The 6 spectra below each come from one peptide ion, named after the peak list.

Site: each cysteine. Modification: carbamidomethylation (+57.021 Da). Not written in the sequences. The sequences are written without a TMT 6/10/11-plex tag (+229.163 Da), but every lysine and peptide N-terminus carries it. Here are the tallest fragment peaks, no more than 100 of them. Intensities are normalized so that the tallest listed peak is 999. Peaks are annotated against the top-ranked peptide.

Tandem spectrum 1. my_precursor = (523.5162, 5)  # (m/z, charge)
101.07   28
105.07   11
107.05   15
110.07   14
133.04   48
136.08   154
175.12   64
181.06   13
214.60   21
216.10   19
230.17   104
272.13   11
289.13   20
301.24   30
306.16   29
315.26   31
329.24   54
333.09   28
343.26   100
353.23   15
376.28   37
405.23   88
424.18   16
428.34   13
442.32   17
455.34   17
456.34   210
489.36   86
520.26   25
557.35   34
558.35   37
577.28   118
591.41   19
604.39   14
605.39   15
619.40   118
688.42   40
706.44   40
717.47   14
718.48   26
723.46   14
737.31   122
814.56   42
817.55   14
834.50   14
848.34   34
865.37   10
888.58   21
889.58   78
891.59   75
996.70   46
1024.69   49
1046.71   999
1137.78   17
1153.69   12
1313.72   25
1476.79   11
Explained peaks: 136.08 immonium Y, 230.17 tag ion, 489.36 y2, 1024.69 b6, 133.04 immonium C(cam), 996.70 a6, 814.56 b4, 376.28 y1, 101.07 immonium Q, 1313.72 y9, 1137.78 b7, 604.39 y3, 1153.69 y8, 1476.79 y10
Top hit: AVKGPLLYCARPPQDLK, probability 90%

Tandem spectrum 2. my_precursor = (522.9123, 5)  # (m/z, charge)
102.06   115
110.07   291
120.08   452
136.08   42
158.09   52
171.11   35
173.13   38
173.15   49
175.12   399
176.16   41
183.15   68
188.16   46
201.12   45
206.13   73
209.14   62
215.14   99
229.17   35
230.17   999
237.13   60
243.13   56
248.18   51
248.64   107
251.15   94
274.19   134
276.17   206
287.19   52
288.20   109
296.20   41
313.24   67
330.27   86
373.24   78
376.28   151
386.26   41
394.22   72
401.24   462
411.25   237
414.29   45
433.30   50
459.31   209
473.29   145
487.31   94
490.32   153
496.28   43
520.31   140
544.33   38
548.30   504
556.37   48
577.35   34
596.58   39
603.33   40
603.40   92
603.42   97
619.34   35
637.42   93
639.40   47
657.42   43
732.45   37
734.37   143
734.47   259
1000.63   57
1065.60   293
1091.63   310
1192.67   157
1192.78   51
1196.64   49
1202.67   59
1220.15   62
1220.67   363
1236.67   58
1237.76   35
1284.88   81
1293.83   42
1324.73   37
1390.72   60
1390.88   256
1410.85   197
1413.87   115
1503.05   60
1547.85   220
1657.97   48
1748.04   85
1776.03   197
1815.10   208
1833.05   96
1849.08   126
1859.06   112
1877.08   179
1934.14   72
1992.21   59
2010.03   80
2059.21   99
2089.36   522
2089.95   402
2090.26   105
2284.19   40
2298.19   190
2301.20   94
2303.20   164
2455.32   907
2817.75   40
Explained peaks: 230.17 tag ion, 548.30 b3, 401.24 b2, 120.08 immonium F, 175.12 y1, 1220.67 b7, 1091.63 b6, 110.07 immonium H, 734.47 y6, 1390.88 y10, 411.25 y3, 1776.03 b10, 1877.08 b11, 1192.67 a7, 734.37 b5, 520.31 a3, 274.19 y2, 1849.08 a11, 102.06 immonium E, 1859.06 b11-H2O, 637.42 y5, 1748.04 a10, 373.24 a2, 206.13 y3++, 394.22 y3-NH3, 1992.21 y13, 1202.67 b7-H2O, 287.19 b1, 158.09 y1-NH3, 1192.78 y8, 556.37 internal PTK, 657.42 internal PTKT, 1293.83 y9, 544.33 internal ADK, 619.34 b4
Top hit: GNFADKEPTKTPILHVR, probability 99%

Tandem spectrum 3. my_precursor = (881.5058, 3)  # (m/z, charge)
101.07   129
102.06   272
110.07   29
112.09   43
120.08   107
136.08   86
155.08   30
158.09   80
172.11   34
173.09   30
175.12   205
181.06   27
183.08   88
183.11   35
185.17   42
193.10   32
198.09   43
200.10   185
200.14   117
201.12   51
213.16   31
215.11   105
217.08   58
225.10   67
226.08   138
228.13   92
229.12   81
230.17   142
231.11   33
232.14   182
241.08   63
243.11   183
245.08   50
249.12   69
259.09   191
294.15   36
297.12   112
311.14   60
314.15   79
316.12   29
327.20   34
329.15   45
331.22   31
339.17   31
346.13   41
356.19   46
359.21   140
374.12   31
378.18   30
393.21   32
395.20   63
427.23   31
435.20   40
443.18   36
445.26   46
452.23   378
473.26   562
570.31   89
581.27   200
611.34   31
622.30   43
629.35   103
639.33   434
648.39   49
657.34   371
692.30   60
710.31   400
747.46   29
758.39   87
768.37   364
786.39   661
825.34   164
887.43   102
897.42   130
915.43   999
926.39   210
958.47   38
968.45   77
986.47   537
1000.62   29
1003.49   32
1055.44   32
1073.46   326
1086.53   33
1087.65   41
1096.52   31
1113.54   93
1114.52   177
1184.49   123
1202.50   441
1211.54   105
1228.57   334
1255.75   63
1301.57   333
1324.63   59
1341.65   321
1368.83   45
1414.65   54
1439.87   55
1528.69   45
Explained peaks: 175.12 y1, 230.17 tag ion, 101.07 immonium Q, 120.08 immonium F, 158.09 y1-NH3, 1255.75 b8, 1439.87 b10, 1368.83 b9, 112.09 immonium R-NH3, 1087.65 b6, 172.11 y3++, 393.21 y8++, 1000.62 b5
Top hit: DANIKSPALAFSLAATAQAAPR, probability 90%

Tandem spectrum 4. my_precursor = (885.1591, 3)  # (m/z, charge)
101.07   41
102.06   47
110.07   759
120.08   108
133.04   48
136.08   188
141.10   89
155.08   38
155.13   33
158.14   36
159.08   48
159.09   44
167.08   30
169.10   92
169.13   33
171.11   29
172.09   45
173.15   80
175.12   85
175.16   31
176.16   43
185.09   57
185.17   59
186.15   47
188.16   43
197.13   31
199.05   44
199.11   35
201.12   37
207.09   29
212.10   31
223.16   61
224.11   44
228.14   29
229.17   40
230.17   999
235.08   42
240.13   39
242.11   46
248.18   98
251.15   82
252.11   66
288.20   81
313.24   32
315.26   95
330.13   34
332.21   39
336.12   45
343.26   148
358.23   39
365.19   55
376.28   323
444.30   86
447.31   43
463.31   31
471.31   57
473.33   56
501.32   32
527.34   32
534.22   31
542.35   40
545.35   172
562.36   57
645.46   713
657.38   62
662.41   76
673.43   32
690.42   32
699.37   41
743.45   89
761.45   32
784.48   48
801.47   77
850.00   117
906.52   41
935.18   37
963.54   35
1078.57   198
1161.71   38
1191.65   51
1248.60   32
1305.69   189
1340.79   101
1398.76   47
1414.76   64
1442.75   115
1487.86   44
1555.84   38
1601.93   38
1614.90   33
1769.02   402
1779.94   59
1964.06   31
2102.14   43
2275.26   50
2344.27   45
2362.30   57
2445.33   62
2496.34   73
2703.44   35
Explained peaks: 230.17 tag ion, 376.28 y1, 343.26 b1, 120.08 immonium F, 315.26 a1, 657.38 b4, 1779.94 b11, 562.36 y2, 471.31 b2, 133.04 immonium C(cam), 102.06 immonium E, 159.09 immonium W, 101.07 immonium Q, 542.35 b3, 1161.71 b6, 761.45 y4, 690.42 y3, 1964.06 b13
Top hit: LQADFKISEECIAQWK, probability 90%

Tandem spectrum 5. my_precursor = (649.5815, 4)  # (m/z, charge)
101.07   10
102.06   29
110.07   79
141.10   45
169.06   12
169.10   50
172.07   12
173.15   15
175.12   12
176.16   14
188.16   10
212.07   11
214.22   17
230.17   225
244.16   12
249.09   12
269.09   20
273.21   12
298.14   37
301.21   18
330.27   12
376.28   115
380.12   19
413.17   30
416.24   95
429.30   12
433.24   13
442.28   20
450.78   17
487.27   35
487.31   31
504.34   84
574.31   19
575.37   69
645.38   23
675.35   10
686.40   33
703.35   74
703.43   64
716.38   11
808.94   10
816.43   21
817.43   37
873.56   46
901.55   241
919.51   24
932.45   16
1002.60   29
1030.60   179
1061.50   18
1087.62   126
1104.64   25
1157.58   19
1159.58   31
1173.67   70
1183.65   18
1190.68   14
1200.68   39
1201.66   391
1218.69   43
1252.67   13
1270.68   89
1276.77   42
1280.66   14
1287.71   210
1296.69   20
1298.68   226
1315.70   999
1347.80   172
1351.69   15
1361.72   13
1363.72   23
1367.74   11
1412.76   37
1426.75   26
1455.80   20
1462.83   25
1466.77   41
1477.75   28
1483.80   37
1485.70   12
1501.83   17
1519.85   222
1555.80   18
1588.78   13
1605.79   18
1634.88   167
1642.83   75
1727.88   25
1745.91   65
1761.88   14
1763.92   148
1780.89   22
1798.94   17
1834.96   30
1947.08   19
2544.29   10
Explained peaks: 230.17 tag ion, 110.07 immonium H, 1642.83 y13, 703.35 b4, 102.06 immonium E, 1426.75 y11, 816.43 b5, 574.31 b3, 1555.80 y12, 1761.88 y14-H2O, 175.12 y1, 675.35 a4
Top hit: TNEEIHSESYNKGEISSGR, probability 90%

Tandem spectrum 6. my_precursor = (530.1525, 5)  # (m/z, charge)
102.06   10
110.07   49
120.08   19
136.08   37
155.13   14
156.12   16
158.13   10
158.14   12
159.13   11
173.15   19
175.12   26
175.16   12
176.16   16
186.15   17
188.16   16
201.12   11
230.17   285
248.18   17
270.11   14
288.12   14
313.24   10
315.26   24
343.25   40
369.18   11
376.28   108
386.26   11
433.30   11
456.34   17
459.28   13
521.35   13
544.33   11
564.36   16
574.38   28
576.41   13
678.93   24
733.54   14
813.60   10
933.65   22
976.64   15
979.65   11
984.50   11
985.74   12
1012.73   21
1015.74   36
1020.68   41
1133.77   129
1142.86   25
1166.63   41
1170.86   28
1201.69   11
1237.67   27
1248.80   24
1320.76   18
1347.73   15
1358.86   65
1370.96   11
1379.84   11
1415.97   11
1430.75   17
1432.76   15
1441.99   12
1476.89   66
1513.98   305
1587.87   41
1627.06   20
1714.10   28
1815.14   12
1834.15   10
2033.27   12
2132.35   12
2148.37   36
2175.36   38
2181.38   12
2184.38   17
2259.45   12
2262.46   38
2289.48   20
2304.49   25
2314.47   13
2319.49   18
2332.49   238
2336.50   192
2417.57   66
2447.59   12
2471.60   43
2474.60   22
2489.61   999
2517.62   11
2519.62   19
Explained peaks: 1513.98 b7, 230.17 tag ion, 1133.77 y6, 376.28 y1, 1476.89 y9, 1020.68 y5, 343.25 b1, 1714.10 b9, 1170.86 b4, 1142.86 a4, 2304.49 y12, 1248.80 y7, 315.26 a1, 933.65 y4, 1627.06 b8, 456.34 b2, 733.54 y2, 1815.14 b10, 1379.84 y8, 813.60 b3, 1834.15 y10
Top hit: IIKKPMDLSTVKK, probability 99%

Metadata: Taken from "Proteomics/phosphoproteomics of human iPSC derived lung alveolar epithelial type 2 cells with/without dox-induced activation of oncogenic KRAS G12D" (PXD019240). This sample is of Homo sapiens origin. Human iPSC-derived alveolar epithelial type 2 cells (iAEC2s) engineered with a doxycycline-inducible oncogenic KRAS G12D cassette were used to model the earliest events of lung adenocarcinoma initiation. Dox-exposed and vehicle-exposed cells were compared by TMT-labelled deep proteomics and phosphoproteomics; all eight samples were pooled in one TMT set, so every run holds both conditions. Proteins were digested with trypsin. Instrument = Q Exactive HF-X. Where isotope peaks gave a fragment's charge, it was converted to its singly charged m/z.